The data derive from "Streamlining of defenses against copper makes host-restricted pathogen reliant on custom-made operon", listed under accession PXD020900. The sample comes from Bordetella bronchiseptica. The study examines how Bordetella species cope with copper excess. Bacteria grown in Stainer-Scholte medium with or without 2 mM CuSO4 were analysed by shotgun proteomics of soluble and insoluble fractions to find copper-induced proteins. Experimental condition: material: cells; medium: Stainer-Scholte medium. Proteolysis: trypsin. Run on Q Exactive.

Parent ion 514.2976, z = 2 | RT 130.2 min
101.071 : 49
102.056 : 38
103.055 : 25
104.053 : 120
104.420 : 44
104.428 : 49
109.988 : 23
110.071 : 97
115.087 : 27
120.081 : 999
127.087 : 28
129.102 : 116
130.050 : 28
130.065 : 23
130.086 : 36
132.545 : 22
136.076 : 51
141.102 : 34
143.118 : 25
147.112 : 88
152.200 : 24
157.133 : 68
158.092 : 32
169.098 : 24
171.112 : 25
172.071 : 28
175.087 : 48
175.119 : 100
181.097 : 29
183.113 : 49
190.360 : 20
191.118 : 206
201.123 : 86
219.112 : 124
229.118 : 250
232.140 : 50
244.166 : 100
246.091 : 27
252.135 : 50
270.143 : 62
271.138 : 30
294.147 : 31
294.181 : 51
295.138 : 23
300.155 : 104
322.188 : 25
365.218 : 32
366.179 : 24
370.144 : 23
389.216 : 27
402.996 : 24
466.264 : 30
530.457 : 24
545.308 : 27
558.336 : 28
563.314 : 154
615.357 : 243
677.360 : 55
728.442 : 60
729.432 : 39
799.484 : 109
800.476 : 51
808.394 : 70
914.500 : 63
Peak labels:
158.092 y1-NH3
175.119 y1
201.123 a2
229.118 b2
232.140 y2
271.138 int GNV
300.155 b3
558.336 y5
615.357 y6
728.442 y7
799.484 y8
914.500 y9
What it could be:
  IDAIGNVIGR, probability 99%
PTMs: none
Chemical formula: C44H78N14O14
Cleavages seen: 7 of 9
Measured neutral mass: 1026.581 Da
Order taken from the database: N6-I8